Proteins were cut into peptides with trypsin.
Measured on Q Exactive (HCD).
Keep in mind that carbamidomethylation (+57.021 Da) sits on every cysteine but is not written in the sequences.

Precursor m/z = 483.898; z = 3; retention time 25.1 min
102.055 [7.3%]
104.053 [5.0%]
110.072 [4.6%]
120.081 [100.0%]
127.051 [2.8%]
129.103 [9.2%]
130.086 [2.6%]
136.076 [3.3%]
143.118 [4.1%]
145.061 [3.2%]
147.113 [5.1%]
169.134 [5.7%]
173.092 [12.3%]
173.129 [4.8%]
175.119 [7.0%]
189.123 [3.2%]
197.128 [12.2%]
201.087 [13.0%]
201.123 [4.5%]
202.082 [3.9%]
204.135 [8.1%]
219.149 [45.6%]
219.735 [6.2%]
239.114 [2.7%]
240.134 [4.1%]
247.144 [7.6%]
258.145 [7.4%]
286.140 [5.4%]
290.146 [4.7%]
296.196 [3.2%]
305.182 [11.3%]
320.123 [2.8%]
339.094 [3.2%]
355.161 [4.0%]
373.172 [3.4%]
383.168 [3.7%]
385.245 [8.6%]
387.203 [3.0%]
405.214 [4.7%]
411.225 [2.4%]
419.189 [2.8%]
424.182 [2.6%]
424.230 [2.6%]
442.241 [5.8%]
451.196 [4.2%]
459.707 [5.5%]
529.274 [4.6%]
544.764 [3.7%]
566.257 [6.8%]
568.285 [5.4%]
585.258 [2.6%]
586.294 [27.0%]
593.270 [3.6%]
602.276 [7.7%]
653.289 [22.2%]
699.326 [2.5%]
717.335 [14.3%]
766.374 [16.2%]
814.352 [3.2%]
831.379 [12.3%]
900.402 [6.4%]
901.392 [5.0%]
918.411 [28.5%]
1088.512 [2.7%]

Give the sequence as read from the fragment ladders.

From precursor m/z 483.898 and charge 3+, the neutral mass comes to 1448.672 Da.

The y ions, taken from the C-terminus, build up from water plus a proton (19.018):
y1 147.113: +128.095 = K
y2 204.135: +57.022 = G
y3 305.182: +101.047 = T
y4 442.241: +137.059 = H
y5 529.274: +87.033 = S
y6 586.294: +57.020 = G
y7 717.335: +131.041 = M
y8 831.379: +114.044 = N
y9 918.411: +87.032 = S
y11 1088.512: +170.101 = possibly A + V, or G + L/I
End of the y ladder to MH+: 361.17 = a stretch that the mass alone does not identify

The b ions, taken from the N-terminus, build up from a proton (1.007):
b2 247.144: +246.137 = possibly F + V
b4 419.189: +172.045 = possibly D + G

Between the cleavages of b 247.144 and y 1088.512, by the precursor mass: 115.03 = tentatively D
Between the cleavages of b 419.189 and y 1088.512, by the precursor mass: 57.01 = G
Between the cleavages of b 419.189 and y 918.411, by the precursor mass: 113.09 = L/I

What the steps support is <gap 246.137><gap 115.03>GLSNMGSHTGK; they leave the rest open. I and L are not distinguished.

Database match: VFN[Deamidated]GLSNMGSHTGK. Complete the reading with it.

- VF: calculated 246.137, observed 246.137
- N[Deamidated]: calculated 115.027, observed 115.03
Its calculated mass is 1448.672 Da, and the precursor gives 1448.672.

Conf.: 99%
Peak labels: 104.053 imm. M | 110.072 imm. H | 120.081 imm. F | 127.051 internal GS-H2O | 129.103 y1-H2O+ | 130.086 y1-NH3+ | 145.061 internal GS | 147.113 y1+ | 173.129 internal LS-CO | 201.123 internal LS | 202.082 internal SN | 204.135 y2+ | 219.149 a2+ | 239.114 internal HT | 240.134 internal GLS-H2O | 247.144 b2+ | 258.145 internal GLS | 286.140 internal N[Deamidated]GL | 305.182 y3+ | 320.123 internal FN[Deamidated]G | 373.172 internal N[Deamidated]GLS | 383.168 internal GSHT | 419.189 b4+ | 424.230 y4-H2O+ | 442.241 y4+ | 451.196 y9-NH3++ | 459.707 y9++ | 529.274 y5+ | 544.764 y11++ | 568.285 y6-H2O+ | 586.294 y6+ | 593.270 y12-H2O++ | 602.276 y12++ | 699.326 y7-H2O+ | 717.335 y7+ | 814.352 y8-NH3+ | 831.379 y8+ | 900.402 y9-H2O+ | 901.392 y9-NH3+ | 918.411 y9+ | 1088.512 y11+